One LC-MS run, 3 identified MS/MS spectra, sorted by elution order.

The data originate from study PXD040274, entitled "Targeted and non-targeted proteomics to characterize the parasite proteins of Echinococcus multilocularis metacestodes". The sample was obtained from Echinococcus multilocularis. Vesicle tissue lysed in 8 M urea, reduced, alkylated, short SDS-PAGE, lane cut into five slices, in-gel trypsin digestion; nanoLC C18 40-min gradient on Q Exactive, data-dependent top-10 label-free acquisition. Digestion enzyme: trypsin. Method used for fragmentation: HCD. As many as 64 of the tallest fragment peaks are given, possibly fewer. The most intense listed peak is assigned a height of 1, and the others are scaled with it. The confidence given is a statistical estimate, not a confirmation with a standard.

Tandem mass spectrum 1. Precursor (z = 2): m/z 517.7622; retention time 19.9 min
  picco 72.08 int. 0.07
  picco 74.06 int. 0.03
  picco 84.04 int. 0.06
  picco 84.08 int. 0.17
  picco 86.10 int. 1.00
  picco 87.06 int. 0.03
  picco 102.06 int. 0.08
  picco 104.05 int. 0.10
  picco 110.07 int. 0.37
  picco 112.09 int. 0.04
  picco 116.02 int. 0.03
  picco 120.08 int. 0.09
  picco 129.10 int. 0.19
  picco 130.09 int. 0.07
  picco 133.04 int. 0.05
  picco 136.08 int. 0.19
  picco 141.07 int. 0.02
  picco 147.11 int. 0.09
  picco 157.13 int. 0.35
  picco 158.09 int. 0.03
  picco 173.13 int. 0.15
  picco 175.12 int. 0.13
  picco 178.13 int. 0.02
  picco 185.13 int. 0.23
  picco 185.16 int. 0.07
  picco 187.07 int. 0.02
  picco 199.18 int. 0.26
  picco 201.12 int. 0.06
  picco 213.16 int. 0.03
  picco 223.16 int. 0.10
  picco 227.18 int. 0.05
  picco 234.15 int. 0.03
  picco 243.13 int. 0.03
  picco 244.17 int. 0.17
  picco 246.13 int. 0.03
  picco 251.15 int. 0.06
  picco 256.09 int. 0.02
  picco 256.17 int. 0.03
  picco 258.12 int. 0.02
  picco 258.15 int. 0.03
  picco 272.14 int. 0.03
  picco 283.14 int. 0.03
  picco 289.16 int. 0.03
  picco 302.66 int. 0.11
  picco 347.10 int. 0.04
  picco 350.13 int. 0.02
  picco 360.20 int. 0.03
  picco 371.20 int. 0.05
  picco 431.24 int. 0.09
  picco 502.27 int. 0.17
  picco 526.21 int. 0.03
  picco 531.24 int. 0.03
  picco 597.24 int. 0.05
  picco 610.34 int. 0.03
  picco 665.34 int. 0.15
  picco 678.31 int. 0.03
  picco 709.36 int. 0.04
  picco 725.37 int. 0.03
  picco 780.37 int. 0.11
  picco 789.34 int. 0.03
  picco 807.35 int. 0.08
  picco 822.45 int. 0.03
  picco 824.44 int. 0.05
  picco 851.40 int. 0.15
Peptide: LIEFC(+57.02)HSK isolated at M+1 (prob. 90%)
Explained peaks:
  picco 72.08 int. 0.07 <?>
  picco 74.06 int. 0.03 <?>
  picco 84.04 int. 0.06 <immonium E-H2O>
  picco 84.08 int. 0.17 <immonium K-NH3>
  picco 86.10 int. 1.00 <immonium L/I>
  picco 87.06 int. 0.03 <?>
  picco 102.06 int. 0.08 <immonium E>
  picco 104.05 int. 0.10 <?>
  picco 110.07 int. 0.37 <immonium H>
  picco 112.09 int. 0.04 <?>
  picco 116.02 int. 0.03 <?>
  picco 120.08 int. 0.09 <immonium F>
  picco 129.10 int. 0.19 <y1-H2O+>
  picco 130.09 int. 0.07 <y1-NH3+>
  picco 133.04 int. 0.05 <immonium C(cam)>
  picco 136.08 int. 0.19 <?>
  picco 141.07 int. 0.02 <?>
  picco 147.11 int. 0.09 <y1+>
  picco 157.13 int. 0.35 <?>
  picco 158.09 int. 0.03 <?>
  picco 173.13 int. 0.15 <?>
  picco 175.12 int. 0.13 <?>
  picco 178.13 int. 0.02 <?>
  picco 185.13 int. 0.23 <?>
  picco 185.16 int. 0.07 <?>
  picco 187.07 int. 0.02 <?>
  picco 199.18 int. 0.26 <a2+>
  picco 201.12 int. 0.06 <?>
  picco 213.16 int. 0.03 <?>
  picco 223.16 int. 0.10 <?>
  picco 227.18 int. 0.05 <b2+>
  picco 234.15 int. 0.03 <y2+>
  picco 243.13 int. 0.03 <?>
  picco 244.17 int. 0.17 <?>
  picco 246.13 int. 0.03 <?>
  picco 251.15 int. 0.06 <?>
  picco 256.09 int. 0.02 <?>
  picco 256.17 int. 0.03 <?>
  picco 258.12 int. 0.02 <?>
  picco 258.15 int. 0.03 <?>
  picco 272.14 int. 0.03 <?>
  picco 283.14 int. 0.03 <?>
  picco 289.16 int. 0.03 <?>
  picco 302.66 int. 0.11 <?>
  picco 347.10 int. 0.04 <?>
  picco 350.13 int. 0.02 <?>
  picco 360.20 int. 0.03 <?>
  picco 371.20 int. 0.05 <y3+>
  picco 431.24 int. 0.09 <?>
  picco 502.27 int. 0.17 <?>
  picco 526.21 int. 0.03 <?>
  picco 531.24 int. 0.03 <y4+>
  picco 597.24 int. 0.05 <?>
  picco 610.34 int. 0.03 <?>
  picco 665.34 int. 0.15 <?>
  picco 678.31 int. 0.03 <y5+>
  picco 709.36 int. 0.04 <?>
  picco 725.37 int. 0.03 <?>
  picco 780.37 int. 0.11 <?>
  picco 789.34 int. 0.03 <y6-H2O+>
  picco 807.35 int. 0.08 <y6+>
  picco 822.45 int. 0.03 <?>
  picco 824.44 int. 0.05 <?>
  picco 851.40 int. 0.15 <?>

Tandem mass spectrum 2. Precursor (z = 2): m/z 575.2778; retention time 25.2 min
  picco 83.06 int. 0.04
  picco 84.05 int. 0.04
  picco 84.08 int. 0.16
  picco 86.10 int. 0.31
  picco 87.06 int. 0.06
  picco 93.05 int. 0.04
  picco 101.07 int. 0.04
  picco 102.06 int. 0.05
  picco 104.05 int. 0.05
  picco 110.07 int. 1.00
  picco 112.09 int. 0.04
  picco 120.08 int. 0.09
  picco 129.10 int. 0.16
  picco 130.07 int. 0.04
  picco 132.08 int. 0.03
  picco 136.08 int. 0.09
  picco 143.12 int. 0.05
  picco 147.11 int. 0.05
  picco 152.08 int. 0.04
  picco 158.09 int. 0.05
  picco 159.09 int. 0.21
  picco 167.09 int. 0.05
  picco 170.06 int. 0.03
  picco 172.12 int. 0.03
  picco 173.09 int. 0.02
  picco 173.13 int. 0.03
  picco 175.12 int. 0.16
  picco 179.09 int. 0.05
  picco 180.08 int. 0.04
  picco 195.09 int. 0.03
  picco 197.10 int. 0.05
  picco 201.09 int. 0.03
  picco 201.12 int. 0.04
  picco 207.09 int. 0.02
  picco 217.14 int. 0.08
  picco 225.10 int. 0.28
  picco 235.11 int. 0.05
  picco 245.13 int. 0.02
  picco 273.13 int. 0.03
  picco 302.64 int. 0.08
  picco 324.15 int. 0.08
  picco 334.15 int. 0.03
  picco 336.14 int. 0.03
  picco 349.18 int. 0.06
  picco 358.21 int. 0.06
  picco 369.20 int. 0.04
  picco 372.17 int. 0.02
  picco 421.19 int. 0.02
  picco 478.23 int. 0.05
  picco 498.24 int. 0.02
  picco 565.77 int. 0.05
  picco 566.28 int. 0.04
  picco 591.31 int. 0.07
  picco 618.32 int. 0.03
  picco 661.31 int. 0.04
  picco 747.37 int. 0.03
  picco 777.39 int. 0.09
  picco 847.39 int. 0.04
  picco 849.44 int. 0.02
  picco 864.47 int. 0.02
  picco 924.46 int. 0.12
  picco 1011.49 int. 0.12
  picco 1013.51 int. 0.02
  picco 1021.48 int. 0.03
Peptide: HSFWLESSR isolated at M+1 (prob. 99%)
Explained peaks:
  picco 83.06 int. 0.04 <?>
  picco 84.05 int. 0.04 <immonium E-H2O>
  picco 84.08 int. 0.16 <?>
  picco 86.10 int. 0.31 <immonium L/I>
  picco 87.06 int. 0.06 <?>
  picco 93.05 int. 0.04 <?>
  picco 101.07 int. 0.04 <?>
  picco 102.06 int. 0.05 <immonium E>
  picco 104.05 int. 0.05 <?>
  picco 110.07 int. 1.00 <immonium H>
  picco 112.09 int. 0.04 <immonium R-NH3>
  picco 120.08 int. 0.09 <immonium F>
  picco 129.10 int. 0.16 <?>
  picco 130.07 int. 0.04 <?>
  picco 132.08 int. 0.03 <?>
  picco 136.08 int. 0.09 <?>
  picco 143.12 int. 0.05 <?>
  picco 147.11 int. 0.05 <?>
  picco 152.08 int. 0.04 <?>
  picco 158.09 int. 0.05 <y1-NH3+>
  picco 159.09 int. 0.21 <immonium W>
  picco 167.09 int. 0.05 <?>
  picco 170.06 int. 0.03 <?>
  picco 172.12 int. 0.03 <?>
  picco 173.09 int. 0.02 <?>
  picco 173.13 int. 0.03 <?>
  picco 175.12 int. 0.16 <y1+>
  picco 179.09 int. 0.05 <?>
  picco 180.08 int. 0.04 <?>
  picco 195.09 int. 0.03 <?>
  picco 197.10 int. 0.05 <a2+>
  picco 201.09 int. 0.03 <?>
  picco 201.12 int. 0.04 <?>
  picco 207.09 int. 0.02 <b2-H2O+>
  picco 217.14 int. 0.08 <?>
  picco 225.10 int. 0.28 <b2+>
  picco 235.11 int. 0.05 <internal SF>
  picco 245.13 int. 0.02 <y2-NH3+>
  picco 273.13 int. 0.03 <?>
  picco 302.64 int. 0.08 <?>
  picco 324.15 int. 0.08 <?>
  picco 334.15 int. 0.03 <internal FW>
  picco 336.14 int. 0.03 <?>
  picco 349.18 int. 0.06 <y3+>
  picco 358.21 int. 0.06 <?>
  picco 369.20 int. 0.04 <?>
  picco 372.17 int. 0.02 <b3+>
  picco 421.19 int. 0.02 <internal SFW>
  picco 478.23 int. 0.05 <y4+>
  picco 498.24 int. 0.02 <?>
  picco 565.77 int. 0.05 <parent-H2O++>
  picco 566.28 int. 0.04 <?>
  picco 591.31 int. 0.07 <y5+>
  picco 618.32 int. 0.03 <?>
  picco 661.31 int. 0.04 <?>
  picco 747.37 int. 0.03 <?>
  picco 777.39 int. 0.09 <y6+>
  picco 847.39 int. 0.04 <?>
  picco 849.44 int. 0.02 <?>
  picco 864.47 int. 0.02 <?>
  picco 924.46 int. 0.12 <y7+>
  picco 1011.49 int. 0.12 <y8+>
  picco 1013.51 int. 0.02 <?>
  picco 1021.48 int. 0.03 <?>

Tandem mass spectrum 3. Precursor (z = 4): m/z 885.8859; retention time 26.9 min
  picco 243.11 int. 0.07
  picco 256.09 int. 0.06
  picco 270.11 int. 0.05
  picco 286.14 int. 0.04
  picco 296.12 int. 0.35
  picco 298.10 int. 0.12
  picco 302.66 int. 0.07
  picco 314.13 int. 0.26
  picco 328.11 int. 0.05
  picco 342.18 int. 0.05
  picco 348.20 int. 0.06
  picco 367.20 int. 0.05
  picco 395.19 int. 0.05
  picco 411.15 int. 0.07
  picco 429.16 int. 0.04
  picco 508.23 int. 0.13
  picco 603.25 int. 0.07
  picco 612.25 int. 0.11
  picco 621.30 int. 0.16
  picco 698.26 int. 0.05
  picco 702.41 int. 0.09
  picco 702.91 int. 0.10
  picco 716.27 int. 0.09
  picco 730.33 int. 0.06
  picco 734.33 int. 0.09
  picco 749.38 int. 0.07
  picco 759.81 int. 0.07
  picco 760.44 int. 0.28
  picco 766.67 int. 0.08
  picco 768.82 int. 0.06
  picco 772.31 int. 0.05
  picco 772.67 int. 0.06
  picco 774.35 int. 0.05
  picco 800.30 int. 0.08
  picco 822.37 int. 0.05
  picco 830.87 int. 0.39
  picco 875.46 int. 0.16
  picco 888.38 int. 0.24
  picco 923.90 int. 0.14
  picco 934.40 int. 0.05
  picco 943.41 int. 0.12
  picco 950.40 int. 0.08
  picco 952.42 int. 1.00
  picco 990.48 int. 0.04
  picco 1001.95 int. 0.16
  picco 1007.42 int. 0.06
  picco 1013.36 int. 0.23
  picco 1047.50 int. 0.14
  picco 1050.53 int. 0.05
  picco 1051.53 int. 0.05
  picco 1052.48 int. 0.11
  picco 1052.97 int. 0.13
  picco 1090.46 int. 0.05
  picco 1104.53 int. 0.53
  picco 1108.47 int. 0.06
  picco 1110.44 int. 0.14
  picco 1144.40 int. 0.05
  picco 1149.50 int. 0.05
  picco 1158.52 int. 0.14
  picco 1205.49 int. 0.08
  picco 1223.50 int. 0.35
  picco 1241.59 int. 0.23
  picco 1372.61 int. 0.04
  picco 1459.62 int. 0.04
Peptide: LPHC(+57.02)PESEGTDPDTVGADGGSSMHGGDDGTNSLLR isolated at M+2 (prob. 99%)
Explained peaks:
  picco 243.11 int. 0.07 <?>
  picco 256.09 int. 0.06 <?>
  picco 270.11 int. 0.05 <?>
  picco 286.14 int. 0.04 <?>
  picco 296.12 int. 0.35 <internal PES-H2O>
  picco 298.10 int. 0.12 <internal HC(+57.02)>
  picco 302.66 int. 0.07 <?>
  picco 314.13 int. 0.26 <internal PES>
  picco 328.11 int. 0.05 <internal DPD>
  picco 342.18 int. 0.05 <?>
  picco 348.20 int. 0.06 <b3+>
  picco 367.20 int. 0.05 <?>
  picco 395.19 int. 0.05 <?>
  picco 411.15 int. 0.07 <?>
  picco 429.16 int. 0.04 <internal TDPD>
  picco 508.23 int. 0.13 <b4+>
  picco 603.25 int. 0.07 <b11-H2O++>
  picco 612.25 int. 0.11 <b11++>
  picco 621.30 int. 0.16 <y12++>
  picco 698.26 int. 0.05 <?>
  picco 702.41 int. 0.09 <?>
  picco 702.91 int. 0.10 <?>
  picco 716.27 int. 0.09 <?>
  picco 730.33 int. 0.06 <y14++>
  picco 734.33 int. 0.09 <b6+>
  picco 749.38 int. 0.07 <?>
  picco 759.81 int. 0.07 <b14-H2O++>
  picco 760.44 int. 0.28 <y7+>
  picco 766.67 int. 0.08 <?>
  picco 768.82 int. 0.06 <b14++>
  picco 772.31 int. 0.05 <?>
  picco 772.67 int. 0.06 <y24+++>
  picco 774.35 int. 0.05 <?>
  picco 800.30 int. 0.08 <?>
  picco 822.37 int. 0.05 <y17-NH3++>
  picco 830.87 int. 0.39 <y17++>
  picco 875.46 int. 0.16 <y8+>
  picco 888.38 int. 0.24 <y18++>
  picco 923.90 int. 0.14 <y19++>
  picco 934.40 int. 0.05 <?>
  picco 943.41 int. 0.12 <y20-H2O++>
  picco 950.40 int. 0.08 <b8+>
  picco 952.42 int. 1.00 <y20++>
  picco 990.48 int. 0.04 <y9+>
  picco 1001.95 int. 0.16 <y21++>
  picco 1007.42 int. 0.06 <b9+>
  picco 1013.36 int. 0.23 <?>
  picco 1047.50 int. 0.14 <y10+>
  picco 1050.53 int. 0.05 <?>
  picco 1051.53 int. 0.05 <?>
  picco 1052.48 int. 0.11 <y22++>
  picco 1052.97 int. 0.13 <?>
  picco 1090.46 int. 0.05 <b10-H2O+>
  picco 1104.53 int. 0.53 <y11+>
  picco 1108.47 int. 0.06 <b10+>
  picco 1110.44 int. 0.14 <?>
  picco 1144.40 int. 0.05 <?>
  picco 1149.50 int. 0.05 <y24-H2O++>
  picco 1158.52 int. 0.14 <y24++>
  picco 1205.49 int. 0.08 <b11-H2O+>
  picco 1223.50 int. 0.35 <b11+>
  picco 1241.59 int. 0.23 <y12+>
  picco 1372.61 int. 0.04 <y13+>
  picco 1459.62 int. 0.04 <?>